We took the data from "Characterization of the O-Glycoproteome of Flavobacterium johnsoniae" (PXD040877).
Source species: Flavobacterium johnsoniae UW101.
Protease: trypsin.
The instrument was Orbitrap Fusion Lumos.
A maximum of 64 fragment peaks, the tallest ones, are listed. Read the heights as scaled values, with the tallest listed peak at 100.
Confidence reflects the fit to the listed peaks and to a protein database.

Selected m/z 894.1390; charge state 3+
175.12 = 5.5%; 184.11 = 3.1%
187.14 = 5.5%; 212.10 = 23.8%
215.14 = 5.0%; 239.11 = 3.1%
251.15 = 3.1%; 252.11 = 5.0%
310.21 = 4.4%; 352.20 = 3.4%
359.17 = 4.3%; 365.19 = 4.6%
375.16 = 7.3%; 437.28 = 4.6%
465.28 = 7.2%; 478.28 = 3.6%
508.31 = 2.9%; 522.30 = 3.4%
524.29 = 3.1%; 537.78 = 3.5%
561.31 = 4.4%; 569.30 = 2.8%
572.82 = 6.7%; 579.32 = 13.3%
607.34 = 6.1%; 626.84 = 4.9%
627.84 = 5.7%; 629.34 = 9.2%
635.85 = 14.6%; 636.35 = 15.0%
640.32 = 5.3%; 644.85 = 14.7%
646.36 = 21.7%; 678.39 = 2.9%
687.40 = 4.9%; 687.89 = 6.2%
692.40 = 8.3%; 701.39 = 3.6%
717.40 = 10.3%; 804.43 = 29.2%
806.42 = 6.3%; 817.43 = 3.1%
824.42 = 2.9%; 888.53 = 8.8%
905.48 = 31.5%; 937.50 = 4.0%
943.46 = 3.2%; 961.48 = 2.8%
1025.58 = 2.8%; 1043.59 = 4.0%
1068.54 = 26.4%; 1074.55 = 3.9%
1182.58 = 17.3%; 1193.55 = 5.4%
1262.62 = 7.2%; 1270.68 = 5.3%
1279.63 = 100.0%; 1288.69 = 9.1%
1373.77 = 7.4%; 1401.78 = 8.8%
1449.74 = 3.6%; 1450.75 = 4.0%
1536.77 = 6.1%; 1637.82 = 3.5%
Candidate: ITIHNLLTHTSGIPNYTSAPNFLR
Est. probability: 99%
Not ruled out: none close
Mods: none
Chemical formula: C121H190N34O35
Calculated monoisotopic mass: 2679.4133 Da
Mass error: -6.8 ppm
Share of listed intensity explained: 87%
Species: Flavobacterium johnsoniae
Observed mass: 2679.395 Da
Order not shown by the fragments: I1-T2, I3-H4, L7-H9, P20-L23
Annotated peaks:
mz,ion
175.12,y1
646.36,y5
717.40,y6
804.43,y7
905.48,y8
1068.54,y9
1182.58,y10
1279.63,y11
640.32,y11(2+)
1449.74,y13
1536.77,y14
1637.82,y15
215.14,b2
465.28,b4
579.32,b5
692.40,b6
1043.59,b9
522.30,b9(2+)
572.82,b10(2+)
1288.69,b12
644.85,b12(2+)
1401.78,b13
701.39,b13(2+)
629.34,y5-NH3
1262.62,y11-NH3
310.21,b3-H2O
561.31,b5-H2O
888.53,b8-H2O
1025.58,b9-H2O
607.34,b11-H2O(2+)
1270.68,b12-H2O
635.85,b12-H2O(2+)
187.14,a2
437.28,a4
184.11,internal-PN-CO
212.10,internal-PN
239.11,internal-TH
251.15,internal-IH
252.11,internal-HN
352.20,internal-TIH
359.17,internal-PNF
365.19,internal-IHN
375.16,internal-PNY
478.28,internal-IHNL
636.35,b12-H2O(2+)+i
1450.75,y13+i